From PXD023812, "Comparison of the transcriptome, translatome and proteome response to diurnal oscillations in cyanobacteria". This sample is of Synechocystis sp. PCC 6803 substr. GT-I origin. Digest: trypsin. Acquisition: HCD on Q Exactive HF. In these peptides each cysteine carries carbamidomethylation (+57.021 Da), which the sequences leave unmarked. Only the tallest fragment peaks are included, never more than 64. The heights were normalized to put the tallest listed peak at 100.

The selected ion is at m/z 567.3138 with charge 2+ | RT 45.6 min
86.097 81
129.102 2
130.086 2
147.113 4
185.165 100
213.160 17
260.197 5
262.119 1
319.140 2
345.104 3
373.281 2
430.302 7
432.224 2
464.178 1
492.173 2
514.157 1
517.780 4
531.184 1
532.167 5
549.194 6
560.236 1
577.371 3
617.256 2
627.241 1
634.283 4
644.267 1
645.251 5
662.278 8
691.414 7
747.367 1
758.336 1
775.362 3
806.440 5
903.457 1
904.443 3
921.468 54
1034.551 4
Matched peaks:
m/z 147.113: y1 +K
m/z 260.197: y2 +I
m/z 373.281: y3 +I
m/z 430.302: y4 +G
m/z 577.371: y5 +F
m/z 691.414: y6 +N
m/z 806.440: y7 +D
m/z 921.468: y8 +N[+0.9840]
m/z 1034.551: y9 +I
m/z 517.780: y9²⁺
m/z 213.160: b2 +VI
m/z 129.102: y1-H2O
m/z 130.086: y1-NH3
m/z 903.457: y8-H2O
m/z 904.443: y8-NH3
m/z 185.165: a2
m/z 262.119: internal NF
m/z 319.140: internal NFG
m/z 345.104: internal N[+0.9840]DN
m/z 432.224: internal NFGI
m/z 492.173: internal N[+0.9840]DNF
m/z 86.097: immonium L/I
Peptide call: VIN[+0.9840]DNFGIIK
P(correct): 0.99
Not ruled out: none
Mods: deamidation on N3
Calculated monoisotopic mass: 1132.6128 Da
Mass error: +0.2 ppm
Explained intensity: 88%
Cleavages seen: 9 of 9
Protein: Glyceraldehyde-3-phosphate dehydrogenase 2 (gap2, P80505)
Residues: 165-174
Taxon: Synechocystis sp.
Neutral mass: 1132.613 Da
Order taken from the database: none